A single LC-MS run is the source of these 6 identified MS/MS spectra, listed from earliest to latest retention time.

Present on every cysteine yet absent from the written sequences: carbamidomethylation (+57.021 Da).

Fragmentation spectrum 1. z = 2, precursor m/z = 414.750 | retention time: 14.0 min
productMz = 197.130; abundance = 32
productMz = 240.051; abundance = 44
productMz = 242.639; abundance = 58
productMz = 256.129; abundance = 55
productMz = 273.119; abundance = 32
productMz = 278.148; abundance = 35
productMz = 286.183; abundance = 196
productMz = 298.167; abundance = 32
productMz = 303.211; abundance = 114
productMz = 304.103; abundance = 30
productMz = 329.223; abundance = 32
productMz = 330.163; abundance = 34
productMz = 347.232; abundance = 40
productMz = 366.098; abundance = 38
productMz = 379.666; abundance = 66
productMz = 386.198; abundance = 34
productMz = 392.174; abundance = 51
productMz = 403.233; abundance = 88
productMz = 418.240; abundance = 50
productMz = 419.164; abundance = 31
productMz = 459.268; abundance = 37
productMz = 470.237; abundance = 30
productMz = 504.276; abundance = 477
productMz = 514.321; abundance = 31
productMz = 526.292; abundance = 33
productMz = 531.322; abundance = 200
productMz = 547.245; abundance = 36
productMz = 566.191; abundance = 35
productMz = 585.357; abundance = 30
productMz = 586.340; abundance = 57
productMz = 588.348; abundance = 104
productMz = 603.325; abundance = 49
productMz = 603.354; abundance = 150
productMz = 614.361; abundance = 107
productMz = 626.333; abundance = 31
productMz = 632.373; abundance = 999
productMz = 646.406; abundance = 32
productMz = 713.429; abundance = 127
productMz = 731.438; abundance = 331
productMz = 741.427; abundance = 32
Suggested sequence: PVTLDRK
Match confidence: secure, 99%
Theoretical neutral mass: 827.4865 Da
Source protein: histidine kinase (CCNA_02967, A0A0H3CBZ2)
Taxon: Caulobacter vibrioides
Measured neutral mass: 827.485 Da
Fragment annotation:
- y(2), 303.211
- y(3), 418.240
- y(4), 531.322
- y(5), 632.373
- y(6), 731.438
- b(2), 197.130
- b(5), 526.292
- y(2)-NH3, 286.183
- y(5)-H2O, 614.361
- y(6)-H2O, 713.429
- TLD internal, 330.163

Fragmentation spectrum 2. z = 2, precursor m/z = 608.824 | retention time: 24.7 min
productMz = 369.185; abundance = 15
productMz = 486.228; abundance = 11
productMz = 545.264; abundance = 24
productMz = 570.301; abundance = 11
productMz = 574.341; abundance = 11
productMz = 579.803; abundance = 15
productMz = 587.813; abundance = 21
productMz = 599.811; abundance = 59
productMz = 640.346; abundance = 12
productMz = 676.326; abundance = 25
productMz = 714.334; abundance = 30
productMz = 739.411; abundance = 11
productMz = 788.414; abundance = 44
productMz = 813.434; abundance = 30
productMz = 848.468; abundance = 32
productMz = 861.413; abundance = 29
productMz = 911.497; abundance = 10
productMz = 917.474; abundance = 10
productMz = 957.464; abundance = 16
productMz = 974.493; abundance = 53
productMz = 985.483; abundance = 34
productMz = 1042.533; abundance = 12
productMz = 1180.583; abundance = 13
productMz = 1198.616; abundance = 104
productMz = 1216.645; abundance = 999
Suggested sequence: RPDGTLVTAMR
Match confidence: probable, 85%
Theoretical neutral mass: 1215.6394 Da
Source protein: Stalk-specific protein X (stpX, A0A0H3C927)
Taxon: Caulobacter vibrioides
Measured neutral mass: 1215.633 Da
Fragment annotation:
- y(8), 848.468
- b(3), 369.185
- b(6), 640.346
- b(7), 739.411
- b(9), 911.497
- b(10), 1042.533
- p, 1216.645

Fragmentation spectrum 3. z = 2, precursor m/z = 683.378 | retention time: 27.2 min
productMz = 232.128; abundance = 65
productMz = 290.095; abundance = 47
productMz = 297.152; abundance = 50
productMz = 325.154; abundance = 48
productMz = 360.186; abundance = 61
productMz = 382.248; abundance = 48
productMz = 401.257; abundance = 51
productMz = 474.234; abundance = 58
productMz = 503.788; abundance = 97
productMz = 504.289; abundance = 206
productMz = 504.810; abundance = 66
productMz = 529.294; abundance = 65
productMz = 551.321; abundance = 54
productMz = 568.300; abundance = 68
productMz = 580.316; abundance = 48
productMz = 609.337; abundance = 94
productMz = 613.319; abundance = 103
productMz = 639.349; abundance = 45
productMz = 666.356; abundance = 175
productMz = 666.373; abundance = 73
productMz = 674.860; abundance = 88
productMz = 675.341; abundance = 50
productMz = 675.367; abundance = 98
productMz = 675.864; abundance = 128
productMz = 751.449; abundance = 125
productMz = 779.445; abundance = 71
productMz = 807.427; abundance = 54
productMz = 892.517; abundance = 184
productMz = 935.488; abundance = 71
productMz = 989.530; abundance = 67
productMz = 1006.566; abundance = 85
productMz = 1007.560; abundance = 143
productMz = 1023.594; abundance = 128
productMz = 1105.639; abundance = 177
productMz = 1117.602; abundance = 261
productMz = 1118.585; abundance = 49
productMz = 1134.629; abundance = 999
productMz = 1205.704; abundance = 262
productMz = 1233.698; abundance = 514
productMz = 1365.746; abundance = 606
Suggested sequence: KATVEHLLNQVN
Match confidence: secure, 99%
Theoretical neutral mass: 1364.7412 Da
Source protein: ABC transporter ATP-binding protein (CCNA_03681, A0A0H3CDR3)
Taxon: Caulobacter vibrioides
Measured neutral mass: 1364.741 Da
Cleavage: one end was not made by the enzyme
Fragment annotation:
- y(2), 232.128
- y(3), 360.186
- y(4), 474.234
- b(5), 529.294
- b(6), 666.356
- b(7), 779.445
- b(8), 892.517
- b(9), 1006.566
- b(9)^2+, 503.788
- b(10), 1134.629
- b(11), 1233.698
- b(4)-H2O, 382.248
- b(9)-NH3, 989.530
- b(10)-NH3, 1117.602
- a(7), 751.449
- a(11), 1205.704
- p-NH3^2+, 674.860
- p, 1365.746
- p-NH3^2+ 13C, 675.367
- p-NH3^2+ 13C2, 675.864

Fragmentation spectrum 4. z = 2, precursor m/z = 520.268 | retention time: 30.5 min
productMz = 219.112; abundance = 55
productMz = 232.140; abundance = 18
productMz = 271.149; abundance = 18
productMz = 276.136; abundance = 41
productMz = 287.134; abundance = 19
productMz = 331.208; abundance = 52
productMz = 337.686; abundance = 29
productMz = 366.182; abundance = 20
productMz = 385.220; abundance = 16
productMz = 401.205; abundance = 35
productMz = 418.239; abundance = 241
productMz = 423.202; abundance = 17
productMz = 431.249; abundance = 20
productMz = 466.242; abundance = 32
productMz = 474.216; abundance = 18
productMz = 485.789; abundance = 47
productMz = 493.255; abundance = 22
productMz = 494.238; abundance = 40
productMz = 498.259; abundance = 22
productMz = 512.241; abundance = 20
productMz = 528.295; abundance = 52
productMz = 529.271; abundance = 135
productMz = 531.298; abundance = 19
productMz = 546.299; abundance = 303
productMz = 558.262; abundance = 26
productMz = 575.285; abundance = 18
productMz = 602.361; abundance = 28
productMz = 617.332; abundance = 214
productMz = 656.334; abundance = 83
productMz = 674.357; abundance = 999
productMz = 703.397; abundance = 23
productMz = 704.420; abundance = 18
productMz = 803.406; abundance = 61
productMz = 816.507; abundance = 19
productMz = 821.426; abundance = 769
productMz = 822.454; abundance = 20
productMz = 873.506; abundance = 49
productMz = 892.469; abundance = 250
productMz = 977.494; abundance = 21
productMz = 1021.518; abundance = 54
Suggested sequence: FAFGAQSVGR
Match confidence: secure, 99%
Theoretical neutral mass: 1038.5247 Da
Source protein: TonB-dependent outer membrane channel HutA (hutA, A0A0H3CA06)
Taxon: Caulobacter vibrioides
Measured neutral mass: 1038.521 Da
Cleavage: one end was not made by the enzyme
Fragment annotation:
- y(2), 232.140
- y(3), 331.208
- y(4), 418.239
- y(5), 546.299
- y(6), 617.332
- y(7), 674.357
- y(7)^2+, 337.686
- y(8), 821.426
- y(9), 892.469
- b(2), 219.112
- b(3), 366.182
- b(4), 423.202
- b(5), 494.238
- y(5)-H2O, 528.295
- y(5)-NH3, 529.271
- y(8)-H2O, 803.406
- a(5), 466.242
- AFG internal, 276.136
- AQS internal, 287.134

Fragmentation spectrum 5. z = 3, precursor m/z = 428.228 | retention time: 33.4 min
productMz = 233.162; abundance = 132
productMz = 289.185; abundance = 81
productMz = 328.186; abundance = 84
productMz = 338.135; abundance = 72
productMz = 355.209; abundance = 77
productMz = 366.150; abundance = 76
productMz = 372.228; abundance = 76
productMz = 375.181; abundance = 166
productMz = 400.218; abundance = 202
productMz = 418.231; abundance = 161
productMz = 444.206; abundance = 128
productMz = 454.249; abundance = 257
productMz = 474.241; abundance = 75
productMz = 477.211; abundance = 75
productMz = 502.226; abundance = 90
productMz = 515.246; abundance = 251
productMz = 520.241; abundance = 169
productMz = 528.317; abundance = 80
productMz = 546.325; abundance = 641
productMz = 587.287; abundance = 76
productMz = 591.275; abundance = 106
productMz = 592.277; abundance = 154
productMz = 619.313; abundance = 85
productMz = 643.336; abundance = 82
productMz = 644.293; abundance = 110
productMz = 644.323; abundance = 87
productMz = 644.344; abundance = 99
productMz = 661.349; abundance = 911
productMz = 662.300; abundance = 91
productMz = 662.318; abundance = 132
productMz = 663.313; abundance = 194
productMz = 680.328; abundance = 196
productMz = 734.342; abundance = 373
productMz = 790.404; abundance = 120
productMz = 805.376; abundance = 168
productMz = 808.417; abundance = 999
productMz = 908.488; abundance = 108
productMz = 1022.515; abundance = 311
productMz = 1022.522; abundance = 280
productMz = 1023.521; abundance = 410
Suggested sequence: FIDVFDKEAAK
Match confidence: secure, 99%
Theoretical neutral mass: 1281.6605 Da
Source protein: GMP synthase [glutamine-hydrolyzing] (guaA, B8GVI7)
Taxon: Caulobacter vibrioides
Measured neutral mass: 1281.662 Da
Cleavage: one end was not made by the enzyme
Fragment annotation:
- y(3), 289.185
- y(4), 418.231
- y(5), 546.325
- y(6), 661.349
- y(7), 808.417
- y(8)^2+, 454.249
- y(9), 1022.515
- y(4)-H2O, 400.218
- y(5)-H2O, 528.317
- y(6)-H2O, 643.336
- y(6)-NH3, 644.323
- y(7)-H2O, 790.404
- a(2), 233.162
- IDV internal, 328.186
- DKEA internal, 444.206
- FDKE internal, 520.241

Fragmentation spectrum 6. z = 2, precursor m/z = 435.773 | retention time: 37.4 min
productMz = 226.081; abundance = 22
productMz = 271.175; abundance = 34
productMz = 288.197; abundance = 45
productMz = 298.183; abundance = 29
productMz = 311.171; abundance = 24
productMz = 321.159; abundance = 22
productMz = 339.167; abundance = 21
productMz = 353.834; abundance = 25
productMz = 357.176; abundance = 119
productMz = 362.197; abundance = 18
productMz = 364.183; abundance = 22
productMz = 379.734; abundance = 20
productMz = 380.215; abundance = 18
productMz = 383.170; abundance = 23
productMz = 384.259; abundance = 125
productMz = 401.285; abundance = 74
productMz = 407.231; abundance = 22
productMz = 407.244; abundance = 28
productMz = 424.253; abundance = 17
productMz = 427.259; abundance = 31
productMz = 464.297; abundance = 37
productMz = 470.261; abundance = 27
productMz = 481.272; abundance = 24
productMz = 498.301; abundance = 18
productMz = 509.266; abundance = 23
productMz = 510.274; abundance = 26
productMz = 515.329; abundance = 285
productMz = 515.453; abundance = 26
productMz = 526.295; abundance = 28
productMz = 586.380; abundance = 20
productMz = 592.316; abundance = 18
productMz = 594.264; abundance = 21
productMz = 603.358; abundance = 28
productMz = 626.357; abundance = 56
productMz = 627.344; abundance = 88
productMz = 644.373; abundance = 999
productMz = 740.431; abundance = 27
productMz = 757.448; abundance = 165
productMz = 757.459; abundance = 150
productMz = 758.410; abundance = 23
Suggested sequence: LLENLLR
Match confidence: secure, 99%
Theoretical neutral mass: 869.5335 Da
Source protein: Aconitate hydratase (acnA, A0A0H3CE29)
Taxon: Caulobacter vibrioides
Measured neutral mass: 869.531 Da
Cleavage: one end was not made by the enzyme
Fragment annotation:
- y(3), 401.285
- y(4), 515.329
- y(5), 644.373
- y(6), 757.459
- b(4), 470.261
- y(2)-NH3, 271.175
- y(3)-NH3, 384.259
- y(4)-NH3, 498.301
- y(5)-H2O, 626.357
- y(5)-NH3, 627.344
- y(6)-NH3, 740.431
- p-NH3^2+, 427.259
- LEN-H2O internal, 339.167
- LEN internal, 357.176

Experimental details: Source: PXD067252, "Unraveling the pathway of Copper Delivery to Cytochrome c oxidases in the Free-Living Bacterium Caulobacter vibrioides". The analysed material came from Caulobacter vibrioides NA1000. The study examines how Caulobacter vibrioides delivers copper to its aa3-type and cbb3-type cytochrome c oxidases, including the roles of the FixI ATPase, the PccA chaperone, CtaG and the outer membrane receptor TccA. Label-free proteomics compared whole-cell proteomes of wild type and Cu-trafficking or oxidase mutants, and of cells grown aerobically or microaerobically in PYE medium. The sample: strain: NA1000; material: whole cells. Cleavage enzyme: trypsin. Measured on timsTOF Pro.